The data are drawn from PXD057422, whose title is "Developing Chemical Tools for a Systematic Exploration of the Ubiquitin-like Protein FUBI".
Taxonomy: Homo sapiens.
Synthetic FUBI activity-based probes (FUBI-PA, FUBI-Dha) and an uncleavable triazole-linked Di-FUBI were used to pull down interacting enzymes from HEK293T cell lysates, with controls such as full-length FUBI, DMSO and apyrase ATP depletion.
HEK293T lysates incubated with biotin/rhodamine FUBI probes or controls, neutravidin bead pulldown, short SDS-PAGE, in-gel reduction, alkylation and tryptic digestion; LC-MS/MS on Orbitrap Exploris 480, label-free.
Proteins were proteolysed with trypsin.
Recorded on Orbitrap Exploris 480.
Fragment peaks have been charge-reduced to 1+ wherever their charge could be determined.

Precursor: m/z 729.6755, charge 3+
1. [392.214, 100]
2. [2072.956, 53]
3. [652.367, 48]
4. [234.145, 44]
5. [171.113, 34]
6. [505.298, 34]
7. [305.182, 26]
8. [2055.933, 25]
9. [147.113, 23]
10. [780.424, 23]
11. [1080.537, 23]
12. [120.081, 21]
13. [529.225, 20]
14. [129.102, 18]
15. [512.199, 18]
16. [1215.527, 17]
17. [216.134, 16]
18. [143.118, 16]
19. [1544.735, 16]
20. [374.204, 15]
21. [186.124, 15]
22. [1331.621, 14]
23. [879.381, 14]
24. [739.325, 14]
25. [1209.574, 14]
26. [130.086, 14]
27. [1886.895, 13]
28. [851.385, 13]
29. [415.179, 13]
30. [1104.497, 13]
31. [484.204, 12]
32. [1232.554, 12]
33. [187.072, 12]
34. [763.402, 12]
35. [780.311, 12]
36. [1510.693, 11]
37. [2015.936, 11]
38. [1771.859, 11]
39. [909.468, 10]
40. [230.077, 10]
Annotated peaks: nothing assigned
Peptide call: unassigned